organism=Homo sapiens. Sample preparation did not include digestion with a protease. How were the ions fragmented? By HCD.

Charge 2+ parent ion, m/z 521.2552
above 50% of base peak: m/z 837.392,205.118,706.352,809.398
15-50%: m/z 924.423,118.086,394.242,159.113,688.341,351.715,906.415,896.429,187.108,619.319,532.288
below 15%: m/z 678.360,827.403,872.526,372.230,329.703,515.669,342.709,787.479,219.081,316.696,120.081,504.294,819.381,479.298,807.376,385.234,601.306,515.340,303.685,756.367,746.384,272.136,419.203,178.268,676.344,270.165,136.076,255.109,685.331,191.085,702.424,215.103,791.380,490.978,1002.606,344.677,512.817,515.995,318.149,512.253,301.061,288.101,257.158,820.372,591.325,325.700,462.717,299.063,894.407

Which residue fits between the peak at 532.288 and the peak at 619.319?
The distance between the peaks is 87.031, which fits the residue mass of serine (S), 87.032.

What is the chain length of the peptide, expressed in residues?
Peptide length = 9 residues.

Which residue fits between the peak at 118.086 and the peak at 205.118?
Delta = 87.032; match: serine (S) (residue mass 87.032).

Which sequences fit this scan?
- DRFLSSMSV (firm, 99%)

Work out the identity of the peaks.
837.392 (b7), 205.118 (y2), 706.352 (b6), 809.398 (a7), 924.423 (b8), 118.086 (y1), 688.341 (b6-H2O), 906.415 (b8-H2O), 896.429 (a8), 187.108 (y2-H2O), 619.319 (b5), 532.288 (b4), 678.360 (a6), 219.081 (internal SM), 120.081 (Imm-F), 504.294 (a4), 819.381 (b7-H2O), 601.306 (b5-H2O), 272.136 (b2), 419.203 (b3), 255.109 (b2-NH3), 191.085 (internal SM-CO), 344.677 (b6-H2O^2+), 318.149 (y3-H2O), 512.253 (precursor-H2O^2+), 820.372 (b7-NH3), 591.325 (a5), 462.717 (b8^2+)

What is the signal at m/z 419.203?
For m/z 419.203, the assignment is b3: the first 3 residues (DRF), charge 1+.

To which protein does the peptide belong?
Cyclin-A2 (CCNA2, P20248), residues 240 to 248.